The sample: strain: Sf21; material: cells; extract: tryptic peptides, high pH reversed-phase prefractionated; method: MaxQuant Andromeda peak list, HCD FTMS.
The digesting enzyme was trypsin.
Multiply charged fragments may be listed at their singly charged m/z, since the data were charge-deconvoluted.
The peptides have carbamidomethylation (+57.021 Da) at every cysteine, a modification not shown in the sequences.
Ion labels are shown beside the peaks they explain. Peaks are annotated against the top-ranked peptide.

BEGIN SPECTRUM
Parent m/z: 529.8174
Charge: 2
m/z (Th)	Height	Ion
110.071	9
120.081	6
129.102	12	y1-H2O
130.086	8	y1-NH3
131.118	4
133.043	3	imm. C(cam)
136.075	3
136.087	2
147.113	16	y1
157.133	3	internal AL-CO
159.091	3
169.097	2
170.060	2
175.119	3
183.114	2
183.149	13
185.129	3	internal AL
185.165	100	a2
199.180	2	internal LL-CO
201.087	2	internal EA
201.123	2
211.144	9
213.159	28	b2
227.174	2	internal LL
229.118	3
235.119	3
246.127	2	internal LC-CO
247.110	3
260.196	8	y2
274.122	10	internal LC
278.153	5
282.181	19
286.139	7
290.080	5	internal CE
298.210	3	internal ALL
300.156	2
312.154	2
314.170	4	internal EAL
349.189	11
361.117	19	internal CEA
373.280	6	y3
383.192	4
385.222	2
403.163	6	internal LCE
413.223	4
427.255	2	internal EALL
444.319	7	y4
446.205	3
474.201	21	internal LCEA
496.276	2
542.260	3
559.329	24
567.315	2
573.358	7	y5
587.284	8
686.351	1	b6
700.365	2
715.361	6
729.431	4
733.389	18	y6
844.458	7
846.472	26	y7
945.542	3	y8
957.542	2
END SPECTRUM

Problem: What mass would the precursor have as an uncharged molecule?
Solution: It comes to 1057.620 Da, via (m/z − 1.00728) × 2.

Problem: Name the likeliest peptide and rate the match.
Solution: LVLCEALLK [very high]

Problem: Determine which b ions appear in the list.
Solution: b2 and b6.

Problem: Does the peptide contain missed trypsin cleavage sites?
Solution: No, none.